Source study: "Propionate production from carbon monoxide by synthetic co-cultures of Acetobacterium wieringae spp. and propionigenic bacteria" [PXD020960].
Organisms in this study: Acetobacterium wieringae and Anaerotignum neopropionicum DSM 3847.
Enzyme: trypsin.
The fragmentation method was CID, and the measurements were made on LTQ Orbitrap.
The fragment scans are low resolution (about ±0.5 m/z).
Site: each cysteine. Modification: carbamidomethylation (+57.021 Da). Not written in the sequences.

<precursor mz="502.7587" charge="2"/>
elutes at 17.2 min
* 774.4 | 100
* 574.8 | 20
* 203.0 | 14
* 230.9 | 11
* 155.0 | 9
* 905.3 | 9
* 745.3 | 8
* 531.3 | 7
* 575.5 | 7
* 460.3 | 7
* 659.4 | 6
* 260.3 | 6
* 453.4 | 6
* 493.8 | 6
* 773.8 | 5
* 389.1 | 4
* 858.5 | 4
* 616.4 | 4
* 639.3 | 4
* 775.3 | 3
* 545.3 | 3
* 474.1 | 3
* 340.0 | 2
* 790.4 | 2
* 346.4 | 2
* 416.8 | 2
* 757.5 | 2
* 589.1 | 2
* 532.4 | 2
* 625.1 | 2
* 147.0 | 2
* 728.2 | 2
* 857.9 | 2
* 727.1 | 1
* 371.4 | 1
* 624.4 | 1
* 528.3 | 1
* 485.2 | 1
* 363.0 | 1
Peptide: VMDQAAEIK, probability 0.99
PTMs: none
Monoisotopic mass: 1003.5008 Da
Backbone bonds with an ion: 8 of 8
Protein: ABC transporter substrate-binding protein (FXB42_10660, A0A5D0WLT4)
Location: 212-220
Measured neutral mass: 1003.503 Da
Residues the ladder does not order: none
Fragment assignments:
260.3 y2
389.1 y3
460.3 y4
531.3 y5
659.4 y6
774.4 y7
905.3 y8
453.4 y8++
346.4 b3
474.1 b4
545.3 b5
616.4 b6
745.3 b7
858.5 b8
203.0 a2
230.9 y4++ or b2
493.8 parent-H2O++
532.4 y5 iso1
775.3 y7 iso1